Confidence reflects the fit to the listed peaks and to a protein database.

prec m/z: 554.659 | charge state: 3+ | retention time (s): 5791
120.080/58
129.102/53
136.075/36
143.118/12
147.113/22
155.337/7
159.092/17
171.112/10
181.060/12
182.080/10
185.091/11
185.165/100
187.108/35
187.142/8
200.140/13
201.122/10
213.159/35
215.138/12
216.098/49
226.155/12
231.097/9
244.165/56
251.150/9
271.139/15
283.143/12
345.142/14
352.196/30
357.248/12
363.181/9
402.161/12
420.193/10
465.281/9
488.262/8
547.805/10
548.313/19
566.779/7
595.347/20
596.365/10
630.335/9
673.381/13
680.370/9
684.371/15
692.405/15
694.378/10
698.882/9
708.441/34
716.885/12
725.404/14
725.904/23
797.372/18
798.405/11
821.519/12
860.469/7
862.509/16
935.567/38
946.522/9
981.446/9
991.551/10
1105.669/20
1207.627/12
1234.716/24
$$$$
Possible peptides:
- VLSQEGINILTHLPK, probability 0.99
Share of listed intensity explained: 50%; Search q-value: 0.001; Source protein: Complement C5 (C5, P01031); Location: 991-1005; Organism: Homo sapiens; Cleavage: one end was not made by the enzyme; Stretches of unproven order: V1-L2, S3-Q4, G6-I7, T11-H12
Annotation:
ion	m/z
y(1)-H2O	129.10
y(1)	147.11
a(2)	185.17
b(2)	213.16
y(2)-H2O	226.16
y(2)	244.17
internal SQE	345.14
internal LTH	352.20
y(3)	357.25
internal SQEG	402.16
internal ILTH	465.28
y(5)	595.35
y(12)-NH3++	673.38
y(6)	708.44
y(13)-NH3++	716.89
y(13)++	725.40
y(13)++ isotope	725.90
y(7)	821.52
y(8)	935.57
y(10)	1105.67
y(11)	1234.72

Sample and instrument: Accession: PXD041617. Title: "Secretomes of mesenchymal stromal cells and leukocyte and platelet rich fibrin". Derived from Homo sapiens. Sample details: material: L-PRF conditioned medium; extract: conditioned medium, 3 kDa ultrafiltration. Digestion: trypsin. The instrument was LTQ Orbitrap Elite, and the fragmentation method was HCD.